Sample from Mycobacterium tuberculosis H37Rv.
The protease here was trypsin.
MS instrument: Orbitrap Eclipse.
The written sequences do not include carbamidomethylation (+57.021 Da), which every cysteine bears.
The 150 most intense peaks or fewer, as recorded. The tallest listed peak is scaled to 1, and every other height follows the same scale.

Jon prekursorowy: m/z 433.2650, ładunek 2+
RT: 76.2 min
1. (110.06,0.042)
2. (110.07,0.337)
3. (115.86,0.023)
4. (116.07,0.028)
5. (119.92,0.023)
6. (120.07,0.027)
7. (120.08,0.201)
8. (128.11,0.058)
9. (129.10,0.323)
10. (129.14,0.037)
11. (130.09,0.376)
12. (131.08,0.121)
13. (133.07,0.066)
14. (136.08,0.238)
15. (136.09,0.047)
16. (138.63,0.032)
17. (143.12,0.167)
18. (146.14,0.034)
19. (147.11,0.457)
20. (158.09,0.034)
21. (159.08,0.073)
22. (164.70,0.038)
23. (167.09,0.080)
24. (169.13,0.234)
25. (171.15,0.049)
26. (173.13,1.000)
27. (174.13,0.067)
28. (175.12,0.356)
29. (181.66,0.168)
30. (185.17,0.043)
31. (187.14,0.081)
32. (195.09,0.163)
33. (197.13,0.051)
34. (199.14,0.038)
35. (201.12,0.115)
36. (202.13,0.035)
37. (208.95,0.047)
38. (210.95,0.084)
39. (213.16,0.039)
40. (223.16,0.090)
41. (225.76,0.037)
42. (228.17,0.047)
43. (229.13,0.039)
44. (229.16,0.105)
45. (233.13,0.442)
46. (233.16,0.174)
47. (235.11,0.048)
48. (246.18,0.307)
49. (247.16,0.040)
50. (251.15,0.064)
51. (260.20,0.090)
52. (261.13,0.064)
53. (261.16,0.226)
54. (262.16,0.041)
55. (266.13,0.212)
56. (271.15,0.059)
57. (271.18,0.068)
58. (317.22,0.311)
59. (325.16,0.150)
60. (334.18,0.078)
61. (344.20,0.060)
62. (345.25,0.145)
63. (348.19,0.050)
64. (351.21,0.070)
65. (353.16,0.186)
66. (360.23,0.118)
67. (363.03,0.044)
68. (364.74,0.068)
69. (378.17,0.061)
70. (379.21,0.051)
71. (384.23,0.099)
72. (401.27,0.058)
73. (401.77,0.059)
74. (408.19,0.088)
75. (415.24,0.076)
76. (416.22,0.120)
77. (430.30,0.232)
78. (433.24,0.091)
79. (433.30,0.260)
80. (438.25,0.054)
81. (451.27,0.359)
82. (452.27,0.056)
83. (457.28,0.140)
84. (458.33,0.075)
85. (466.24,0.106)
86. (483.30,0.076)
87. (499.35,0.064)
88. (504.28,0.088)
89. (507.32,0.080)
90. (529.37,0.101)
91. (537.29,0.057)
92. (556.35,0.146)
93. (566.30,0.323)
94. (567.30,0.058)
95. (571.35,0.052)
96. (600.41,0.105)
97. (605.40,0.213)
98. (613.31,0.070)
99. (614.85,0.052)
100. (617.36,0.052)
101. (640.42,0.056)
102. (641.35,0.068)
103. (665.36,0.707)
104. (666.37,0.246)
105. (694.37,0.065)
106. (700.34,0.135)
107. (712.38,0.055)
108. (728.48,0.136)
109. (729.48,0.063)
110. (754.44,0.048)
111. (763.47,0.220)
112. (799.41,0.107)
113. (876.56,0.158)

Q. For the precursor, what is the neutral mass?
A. Subtract 1.00728 from the m/z and multiply the result by 2: 864.515 Da.

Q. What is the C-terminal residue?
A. That is lysine (K).

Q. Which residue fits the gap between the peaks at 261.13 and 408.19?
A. Subtraction gives 147.06, which matches the residue mass of phenylalanine (F) (147.07).

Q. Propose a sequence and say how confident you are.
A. M[+15.9949]IFIVVK
Estimated confidence: very strong, 99%
Lower-ranked matches: none

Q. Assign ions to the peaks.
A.
y1 147.11
y2 246.18
y3 345.25
y4 458.33
y5 605.40
b2 261.13
b3 408.19
y1-H2O 129.10
y1-NH3 130.09
y2-H2O 228.17
y2-NH3 229.16
b2-CH4SO 197.13
b3-CH4SO 344.20
b4-CH4SO 457.28
b5-CH4SO 556.35
a2 233.13
parent-CH4SO++ 401.27
immonium F 120.08
parent-CH4SO++ M+1 401.77
Further peaks fit a co-eluting peptide: ASAGHIYAVIGLK/3 at m/z 433.92, with b2 159.08, y2 260.20, y3 317.22, y4 430.30, y5 529.37, y6 600.41, b7 700.34, y7 763.47, y8 876.56